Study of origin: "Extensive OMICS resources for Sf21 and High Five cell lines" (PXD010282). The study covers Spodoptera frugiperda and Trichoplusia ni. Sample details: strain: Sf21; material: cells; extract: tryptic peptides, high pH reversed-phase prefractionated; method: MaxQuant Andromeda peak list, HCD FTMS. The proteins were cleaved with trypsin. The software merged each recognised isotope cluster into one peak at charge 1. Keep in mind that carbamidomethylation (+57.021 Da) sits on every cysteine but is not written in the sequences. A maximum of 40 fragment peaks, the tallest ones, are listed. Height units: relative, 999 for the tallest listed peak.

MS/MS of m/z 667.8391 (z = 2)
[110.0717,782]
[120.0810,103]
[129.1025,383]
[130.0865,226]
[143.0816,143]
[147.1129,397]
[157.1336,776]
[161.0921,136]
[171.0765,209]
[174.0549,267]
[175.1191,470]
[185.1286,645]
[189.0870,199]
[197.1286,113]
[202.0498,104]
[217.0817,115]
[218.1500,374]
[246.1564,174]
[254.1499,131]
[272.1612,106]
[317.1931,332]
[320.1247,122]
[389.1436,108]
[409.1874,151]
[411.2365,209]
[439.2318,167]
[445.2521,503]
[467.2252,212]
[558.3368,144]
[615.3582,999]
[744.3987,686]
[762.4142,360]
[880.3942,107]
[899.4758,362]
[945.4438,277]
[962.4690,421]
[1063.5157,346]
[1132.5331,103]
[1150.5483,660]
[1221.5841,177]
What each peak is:
175.1191,y1
246.1564,y2
317.1931,y3
445.2521,y4
558.3368,y5
615.3582,y6
744.3987,y7
962.4690,y8
1063.5157,y9
1150.5483,y10
1221.5841,y11
185.1286,b2
272.1612,b3
945.4438,y8-NH3
1132.5331,y10-H2O
254.1499,b3-H2O
157.1336,a2
143.0816,int AA
161.0921,int ST-CO
171.0765,int ST-H2O
189.0870,int ST
320.1247,int TW(+31.99)
Call: LASTW(+31.99)EGIQAAR
Confidence: 0.90
PTMs: dioxidation on W5
Matched intensity: 63%
Observed mass: 1333.664 Da
Order taken from the database: none